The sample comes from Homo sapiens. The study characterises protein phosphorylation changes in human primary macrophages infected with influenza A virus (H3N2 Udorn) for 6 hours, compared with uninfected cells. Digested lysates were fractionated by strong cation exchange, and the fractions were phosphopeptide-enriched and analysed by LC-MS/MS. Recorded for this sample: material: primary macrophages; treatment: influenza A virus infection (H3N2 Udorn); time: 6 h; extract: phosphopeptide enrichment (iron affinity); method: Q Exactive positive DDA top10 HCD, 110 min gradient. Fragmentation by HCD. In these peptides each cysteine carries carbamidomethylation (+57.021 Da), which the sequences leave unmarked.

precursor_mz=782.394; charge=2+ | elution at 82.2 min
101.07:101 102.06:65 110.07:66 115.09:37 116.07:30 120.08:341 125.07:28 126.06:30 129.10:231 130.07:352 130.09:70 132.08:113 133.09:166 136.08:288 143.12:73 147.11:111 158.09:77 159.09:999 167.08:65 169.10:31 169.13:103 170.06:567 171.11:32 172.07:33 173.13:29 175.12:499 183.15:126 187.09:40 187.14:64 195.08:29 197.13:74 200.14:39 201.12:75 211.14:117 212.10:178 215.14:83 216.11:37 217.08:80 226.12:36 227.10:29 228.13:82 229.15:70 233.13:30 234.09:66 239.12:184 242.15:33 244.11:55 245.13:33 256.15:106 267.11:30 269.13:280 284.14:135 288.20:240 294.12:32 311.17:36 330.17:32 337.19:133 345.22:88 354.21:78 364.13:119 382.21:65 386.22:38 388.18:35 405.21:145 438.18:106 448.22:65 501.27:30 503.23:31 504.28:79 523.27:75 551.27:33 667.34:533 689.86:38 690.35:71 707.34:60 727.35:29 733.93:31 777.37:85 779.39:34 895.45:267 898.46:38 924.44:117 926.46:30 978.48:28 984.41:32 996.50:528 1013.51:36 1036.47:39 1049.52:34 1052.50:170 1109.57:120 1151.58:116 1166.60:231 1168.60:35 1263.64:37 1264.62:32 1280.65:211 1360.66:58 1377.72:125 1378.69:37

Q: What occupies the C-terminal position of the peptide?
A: R = arginine.

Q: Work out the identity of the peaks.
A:
ion	m/z
y1	175.12
y3	405.21
y4	504.28
y5	667.34
y7	895.45
y8	996.50
y10	1166.60
y11	1280.65
b2	284.14
y1-NH3	158.09
y3-NH3	388.18
y8-H2O	978.48
y11-NH3	1263.64
b4-NH3	438.18
a2	256.15
int. GL-CO	143.12
int. GL	171.11
int. NG	172.07
int. VT-CO	173.13
int. LT-CO	187.14
int. LT-H2O	197.13
int. VT	201.12
int. PN	212.10
int. LT	215.14
int. PNG	269.13
int. TLD	330.17
int. PNGL	382.21
Imm-E	102.06
Imm-Y	136.08
Imm-W	159.09

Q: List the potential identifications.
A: WPNGLTLDYVTER (confidence 0.99)

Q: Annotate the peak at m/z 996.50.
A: The identity of the m/z 996.50 peak is y8: the last 8 residues (TLDYVTER), charge 1+.

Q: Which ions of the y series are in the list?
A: y1, y3, y4, y5, y7, y8, y10 and y11.